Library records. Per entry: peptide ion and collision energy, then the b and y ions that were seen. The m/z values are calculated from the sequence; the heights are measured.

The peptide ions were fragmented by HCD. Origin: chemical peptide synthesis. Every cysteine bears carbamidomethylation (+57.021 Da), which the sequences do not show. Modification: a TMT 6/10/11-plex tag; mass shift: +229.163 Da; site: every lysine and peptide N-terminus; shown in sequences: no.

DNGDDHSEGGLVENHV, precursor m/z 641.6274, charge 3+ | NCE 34
<peaks>
118.086 2 "y1"
255.145 41 "y2"
345.197 12 "b1"
369.188 15 "y3"
442.191 47 "b6^2"
459.240 4 "b2"
477.238 6 "y9^2"
485.707 32 "b7^2"
498.231 10 "y4"
516.262 4 "b3"
550.228 17 "b8^2"
578.739 21 "b9^2"
589.283 3 "y11^2"
597.299 7 "y5"
607.250 94 "b10^2"
631.289 46 "b4"
646.797 4 "y12^2"
663.792 47 "b11^2"
704.310 7 "y13^2"
713.326 19 "b12^2"
746.315 100 "b5"
767.405 3 "y7"
777.847 20 "b13^2"
824.426 13 "y8"
834.869 18 "b14^2"
883.374 9 "b6"
953.469 4 "y9"
970.406 3 "b7"
1040.501 8 "y10"
</peaks>

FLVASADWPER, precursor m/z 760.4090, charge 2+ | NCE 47
<peaks>
175.119 93 "y1"
304.162 5 "y2"
377.239 100 "b1"
401.214 29 "y3"
490.323 55 "b2"
587.294 70 "y4"
589.391 25 "b3"
660.428 13 "b4"
747.460 7 "b5"
818.497 1 "b6"
860.390 1 "y7"
931.427 2 "y8"
933.524 9 "b7"
1030.495 2 "y9"
1143.579 1 "y10"
</peaks>

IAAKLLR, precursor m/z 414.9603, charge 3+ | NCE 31
<peaks>
175.119 9 "y1"
343.254 1 "b1"
414.291 1 "b2"
415.295 100 "y5^2"
421.797 9 "b4^2"
450.813 3 "y6^2"
478.339 12 "b5^2"
534.881 9 "b6^2"
</peaks>